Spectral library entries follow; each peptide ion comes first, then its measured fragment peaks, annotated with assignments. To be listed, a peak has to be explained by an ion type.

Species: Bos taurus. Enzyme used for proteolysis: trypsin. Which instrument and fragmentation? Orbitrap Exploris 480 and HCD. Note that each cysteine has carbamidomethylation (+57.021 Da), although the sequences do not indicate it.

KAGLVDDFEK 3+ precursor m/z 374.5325
120.081 [1.000] "b(3)-H2O 2+"
129.102 [0.436] "y(1)-H2O"
130.086 [0.184] "y(1)-NH3"
147.113 [0.400] "y(1)"
183.113 [0.058] "b(2)-NH3"
200.139 [0.085] "b(2)"
231.061 [0.074] "internal DD"
240.134 [0.093] "b(3)-NH3"
249.123 [0.046] "internal FE-CO"
257.161 [0.080] "b(3)"
258.145 [0.237] "y(2)-H2O"
276.155 [0.169] "y(2)"
277.118 [0.051] "internal FE"
342.250 [0.186] "a(4)"
353.218 [0.047] "b(4)-NH3"
370.245 [0.504] "b(4)"
378.129 [0.055] "internal DDF"
423.223 [0.169] "y(3)"
441.318 [0.056] "a(5)"
469.313 [0.052] "b(5)"
538.251 [0.127] "y(4)"
635.268 [0.063] "y(5)-H2O"
653.278 [0.303] "y(5)"
Probability: 0.99

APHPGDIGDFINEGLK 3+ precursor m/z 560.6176
110.071 [0.397] "immonium H"
120.081 [1.000] "immonium F"
129.102 [0.285] "y(1)-H2O"
130.086 [0.128] "y(1)-NH3"
147.113 [0.160] "y(1)"
270.108 [0.226] "internal PGD"
301.114 [0.102] "internal NEG"
306.156 [0.154] "b(3)"
317.218 [0.136] "y(3)"
407.167 [0.106] "internal HPGD"
446.262 [0.109] "y(4)"
543.278 [0.135] "y(5)-NH3"
555.240 [0.097] "internal PGDIGD"
575.258 [0.226] "b(6)"
673.389 [0.329] "y(6)"
745.365 [0.071] "b(8)"
820.457 [0.122] "y(7)"
860.387 [0.188] "b(9)"
1007.457 [0.076] "b(10)"
Probability: 0.99

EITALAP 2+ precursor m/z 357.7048
116.070 [0.020] "y(1)"
187.107 [0.023] "y(2)"
215.139 [1.000] "a(2)"
225.123 [0.062] "b(2)-H2O"
243.134 [0.056] "b(2)"
326.171 [0.272] "b(3)-H2O"
344.181 [0.096] "b(3)"
371.227 [0.026] "y(4)"
454.267 [0.035] "y(5)-H2O"
472.276 [0.766] "y(5)"
Probability: 0.85

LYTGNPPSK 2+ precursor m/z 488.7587
129.102 [1.000] "y(1)-H2O"
130.086 [0.141] "y(1)-NH3"
136.076 [0.860] "immonium Y"
147.113 [0.175] "y(1)"
249.159 [0.522] "a(2)"
273.119 [0.055] "internal TGN"
277.155 [0.083] "b(2)"
282.145 [0.033] "internal PPS"
314.170 [0.064] "y(3)-NH3"
331.198 [0.081] "y(3)"
410.239 [0.064] "y(4)-H2O"
423.211 [0.036] "y(8)-H2O 2+"
428.250 [0.675] "y(4)"
542.292 [0.042] "y(5)"
599.314 [0.125] "y(6)"
683.335 [0.034] "y(7)-NH3"
700.362 [0.559] "y(7)"
845.415 [0.084] "y(8)-H2O"
863.425 [0.169] "y(8)"
Probability: 0.99